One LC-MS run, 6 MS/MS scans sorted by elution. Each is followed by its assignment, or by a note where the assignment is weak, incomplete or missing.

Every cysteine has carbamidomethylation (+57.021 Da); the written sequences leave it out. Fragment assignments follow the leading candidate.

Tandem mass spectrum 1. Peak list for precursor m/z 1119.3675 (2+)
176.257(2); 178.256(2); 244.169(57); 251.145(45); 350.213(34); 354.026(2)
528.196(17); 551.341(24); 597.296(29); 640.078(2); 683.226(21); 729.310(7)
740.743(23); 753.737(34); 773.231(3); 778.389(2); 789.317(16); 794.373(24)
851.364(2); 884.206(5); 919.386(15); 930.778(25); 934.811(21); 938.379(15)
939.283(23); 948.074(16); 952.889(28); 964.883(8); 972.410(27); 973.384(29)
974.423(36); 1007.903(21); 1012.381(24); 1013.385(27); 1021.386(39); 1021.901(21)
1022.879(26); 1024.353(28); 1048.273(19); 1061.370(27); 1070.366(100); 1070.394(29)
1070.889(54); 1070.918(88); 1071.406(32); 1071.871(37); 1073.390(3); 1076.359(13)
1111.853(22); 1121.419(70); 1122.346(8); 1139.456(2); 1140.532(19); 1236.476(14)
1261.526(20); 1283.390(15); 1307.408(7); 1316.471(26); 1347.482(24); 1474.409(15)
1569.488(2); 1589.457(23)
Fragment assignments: -
Best hit: no confident match
Observed mass: 2236.720 Da

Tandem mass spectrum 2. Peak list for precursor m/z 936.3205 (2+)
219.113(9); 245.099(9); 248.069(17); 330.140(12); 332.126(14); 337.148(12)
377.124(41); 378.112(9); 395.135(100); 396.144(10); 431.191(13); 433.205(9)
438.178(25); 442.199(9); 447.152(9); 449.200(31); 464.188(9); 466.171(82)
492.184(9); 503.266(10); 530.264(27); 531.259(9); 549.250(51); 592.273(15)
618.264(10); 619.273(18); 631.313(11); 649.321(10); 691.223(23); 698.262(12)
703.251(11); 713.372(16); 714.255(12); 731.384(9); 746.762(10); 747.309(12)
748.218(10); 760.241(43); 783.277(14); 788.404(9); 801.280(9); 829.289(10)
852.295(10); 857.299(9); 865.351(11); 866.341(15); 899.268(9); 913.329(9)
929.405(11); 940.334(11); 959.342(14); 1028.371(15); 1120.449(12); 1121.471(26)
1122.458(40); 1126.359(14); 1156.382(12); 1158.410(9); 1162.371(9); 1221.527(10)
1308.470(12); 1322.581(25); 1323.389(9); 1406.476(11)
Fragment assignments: 248.069 b2, 332.126 internal PM[+15.9949]S, 377.124 b3-H2O, 395.135 b3, 438.178 a4, 447.152 internal PM[+15.9949]SD, 466.171 b4, 549.250 y6, 618.264 y7-H3PO4, 691.223 internal PM[+15.9949]SDDE, 747.309 y8-H3PO4, 1156.382 b10, 1162.371 y11, 1308.470 y13-H3PO4, 1323.389 b11, 1406.476 y13
Best hit: CSFAPM[+15.9949]SDDES[+79.9663]PTSSSA [80%]
Observed mass: 1870.626 Da

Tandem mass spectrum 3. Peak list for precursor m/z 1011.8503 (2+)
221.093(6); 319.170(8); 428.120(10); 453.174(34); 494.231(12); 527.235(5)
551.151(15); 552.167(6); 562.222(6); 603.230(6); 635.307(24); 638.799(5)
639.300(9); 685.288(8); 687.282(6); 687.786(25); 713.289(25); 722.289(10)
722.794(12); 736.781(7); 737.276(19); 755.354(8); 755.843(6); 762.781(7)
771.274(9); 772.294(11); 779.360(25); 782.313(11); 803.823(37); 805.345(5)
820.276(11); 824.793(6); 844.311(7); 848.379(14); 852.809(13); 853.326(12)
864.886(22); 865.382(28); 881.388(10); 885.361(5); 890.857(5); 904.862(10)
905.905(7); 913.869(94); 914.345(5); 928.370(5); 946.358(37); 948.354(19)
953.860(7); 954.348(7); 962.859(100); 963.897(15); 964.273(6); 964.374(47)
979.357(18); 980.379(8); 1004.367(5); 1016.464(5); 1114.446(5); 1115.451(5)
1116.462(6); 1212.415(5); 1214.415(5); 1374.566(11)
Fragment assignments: 221.093 b2, 319.170 y3, 428.120 internal YS[+79.9663]P, 453.174 b4-H3PO4, 551.151 b4, 635.307 y7, 687.786 y14-H3PO4^2, 713.289 b6-H3PO4, 736.781 y14^2, 771.274 y15-H3PO4^2, 779.360 y9, 820.276 y15^2, 848.379 y10-H3PO4, 852.809 y16-H3PO4^2, 928.370 y10-H2O, 946.358 y10, 962.859 precursor-H3PO4^2, 979.357 b8-H3PO4, 1114.446 y12-H3PO4, 1115.451 y12-H3PO4+i, 1116.462 y12-H3PO4+2i, 1212.415 y12, 1374.566 y14-H3PO4
Best hit: GYYS[+79.9663]PYS[+79.9663]VS[+79.9663]GSGSTAGSR [85%]
Modifications: phosphorylation on S4, phosphorylation on S7 and phosphorylation on S9
Protein: Plectin (PLEC, Q15149)
Observed mass: 2021.686 Da

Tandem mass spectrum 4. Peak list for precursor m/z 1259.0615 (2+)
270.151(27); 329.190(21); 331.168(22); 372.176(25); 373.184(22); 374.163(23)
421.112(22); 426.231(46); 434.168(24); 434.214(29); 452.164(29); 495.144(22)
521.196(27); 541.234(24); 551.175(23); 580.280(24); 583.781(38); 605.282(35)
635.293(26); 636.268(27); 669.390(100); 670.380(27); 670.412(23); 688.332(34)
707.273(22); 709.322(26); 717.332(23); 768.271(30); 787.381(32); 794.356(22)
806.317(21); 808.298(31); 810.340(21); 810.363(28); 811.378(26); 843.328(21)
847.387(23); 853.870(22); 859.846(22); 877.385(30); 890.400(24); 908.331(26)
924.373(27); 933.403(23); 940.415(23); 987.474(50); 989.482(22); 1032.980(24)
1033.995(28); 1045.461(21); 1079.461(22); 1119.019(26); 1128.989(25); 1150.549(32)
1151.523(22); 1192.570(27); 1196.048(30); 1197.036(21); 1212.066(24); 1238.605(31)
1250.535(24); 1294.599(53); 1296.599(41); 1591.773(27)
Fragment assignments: 426.231 internal PQSL, 669.390 y6, 688.332 y13-H2O^2, 768.271 b7, 787.381 y15-H2O^2, 908.331 b9-H2O, 987.474 y9, 1150.549 y10, 1250.535 precursor-NH3^2, 1294.599 y12, 1591.773 y15
Best hit: ISSS[+79.9663]PSEGTPTVGSYGCTPQSLPK [45%]; ISS[+79.9663]SPSEGTPTVGSYGCTPQSLPK [10%]; ISSSPSEGT[+79.9663]PTVGSYGCTPQSLPK [10%]; ISSSPS[+79.9663]EGTPTVGSYGCTPQSLPK [5%]
Observed mass: 2516.108 Da

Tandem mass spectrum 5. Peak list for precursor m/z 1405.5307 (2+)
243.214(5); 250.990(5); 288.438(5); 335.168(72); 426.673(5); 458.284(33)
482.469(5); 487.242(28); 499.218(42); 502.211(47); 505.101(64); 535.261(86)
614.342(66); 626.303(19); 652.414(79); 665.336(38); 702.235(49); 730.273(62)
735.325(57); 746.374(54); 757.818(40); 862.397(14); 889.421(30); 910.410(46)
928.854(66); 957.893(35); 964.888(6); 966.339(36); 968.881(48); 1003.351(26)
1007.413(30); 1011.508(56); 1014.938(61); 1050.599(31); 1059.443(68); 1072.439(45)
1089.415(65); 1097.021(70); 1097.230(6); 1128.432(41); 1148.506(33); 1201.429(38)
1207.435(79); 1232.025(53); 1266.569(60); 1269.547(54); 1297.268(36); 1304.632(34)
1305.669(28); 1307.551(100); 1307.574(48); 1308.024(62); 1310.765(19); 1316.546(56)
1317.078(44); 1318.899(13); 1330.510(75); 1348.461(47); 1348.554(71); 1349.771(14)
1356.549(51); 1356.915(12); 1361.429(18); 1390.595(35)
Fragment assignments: -
Best hit: no reliable match
Observed mass: 2809.047 Da

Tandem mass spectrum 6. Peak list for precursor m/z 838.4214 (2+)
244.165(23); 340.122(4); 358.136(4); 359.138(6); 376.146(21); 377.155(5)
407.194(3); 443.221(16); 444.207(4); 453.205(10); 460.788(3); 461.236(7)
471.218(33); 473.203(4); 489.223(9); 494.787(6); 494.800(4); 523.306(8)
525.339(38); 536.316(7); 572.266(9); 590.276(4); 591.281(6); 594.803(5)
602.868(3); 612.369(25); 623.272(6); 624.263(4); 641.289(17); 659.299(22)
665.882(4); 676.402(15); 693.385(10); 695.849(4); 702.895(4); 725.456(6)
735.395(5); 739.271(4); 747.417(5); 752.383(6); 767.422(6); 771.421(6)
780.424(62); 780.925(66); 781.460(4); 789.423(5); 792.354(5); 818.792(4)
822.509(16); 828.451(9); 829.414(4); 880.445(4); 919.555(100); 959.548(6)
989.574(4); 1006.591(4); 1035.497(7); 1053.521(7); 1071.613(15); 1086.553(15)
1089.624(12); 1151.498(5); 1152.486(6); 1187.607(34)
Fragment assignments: 244.165 y2, 358.136 b5-H2O, 376.146 b5, 461.236 a6, 471.218 b6-H2O, 489.223 b6, 494.800 y10-H3PO4^2, 525.339 y5, 572.266 b7-H2O, 590.276 b7, 612.369 y6, 659.299 b8-H3PO4, 725.456 y7, 739.271 b8-H2O, 789.423 precursor-H3PO4^2, 822.509 y8, 829.414 precursor-H2O^2, 919.555 y9, 1053.521 b12-H3PO4, 1086.553 y10, 1089.624 y11-H3PO4, 1151.498 b12, 1187.607 y11
Best hit: SSGGSITS[+79.9663]PPLSPALPK [99%]
Modifications: phosphorylation on S8
Protein: GRB10-interacting GYF protein 2 (GIGYF2, Q6Y7W6)
Observed mass: 1674.828 Da

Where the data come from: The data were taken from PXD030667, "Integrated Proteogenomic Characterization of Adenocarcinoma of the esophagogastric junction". Sample source (organism): Homo sapiens. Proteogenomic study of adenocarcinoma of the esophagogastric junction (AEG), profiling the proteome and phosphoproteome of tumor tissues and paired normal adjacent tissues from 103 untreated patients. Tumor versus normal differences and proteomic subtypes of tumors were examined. The digesting enzyme was trypsin. The mass spectrometer was autoflex.